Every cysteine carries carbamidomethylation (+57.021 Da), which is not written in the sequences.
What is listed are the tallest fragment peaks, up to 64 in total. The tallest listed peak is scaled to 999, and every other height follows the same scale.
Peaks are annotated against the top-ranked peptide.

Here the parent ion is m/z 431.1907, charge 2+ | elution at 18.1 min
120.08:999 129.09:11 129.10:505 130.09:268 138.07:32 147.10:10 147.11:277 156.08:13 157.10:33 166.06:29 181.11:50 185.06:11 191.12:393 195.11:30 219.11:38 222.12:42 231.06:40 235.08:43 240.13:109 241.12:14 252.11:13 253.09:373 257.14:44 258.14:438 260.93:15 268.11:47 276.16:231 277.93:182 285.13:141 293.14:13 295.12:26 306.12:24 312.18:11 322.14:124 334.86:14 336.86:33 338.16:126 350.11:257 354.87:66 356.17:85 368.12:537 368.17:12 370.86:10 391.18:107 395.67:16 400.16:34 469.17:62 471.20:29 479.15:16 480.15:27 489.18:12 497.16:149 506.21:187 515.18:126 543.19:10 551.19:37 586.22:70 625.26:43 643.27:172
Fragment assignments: y1 = 147.11, y2 = 276.16, y3 = 391.18, y4 = 506.21, y5 = 643.27, y5++ = 322.14, y6++ = 395.67, b2 = 219.11, b3 = 356.17, b4 = 471.20, b5 = 586.22, y1-H2O = 129.10, y1-NH3 = 130.09, y2-H2O = 258.14, y4-NH3 = 489.18, y5-H2O = 625.26, b3-H2O = 338.16, a2 = 191.12, int DD = 231.06, int HD = 253.09, int FH-CO = 257.14, int FH = 285.13, int HDD = 368.12, int FHD = 400.16, int HDDE = 497.16, imm. F = 120.08
Best match: AFHDDEK [0.99]
Modifications: none; Mass error: +0.5 ppm; Share of listed intensity explained: 79%; Bonds covered: 6 of 6; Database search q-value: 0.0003; Order not shown by the fragments: none

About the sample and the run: Enzymatic digestion was performed using trypsin. The mass spectrometer used was Q Exactive, with HCD as the fragmentation method.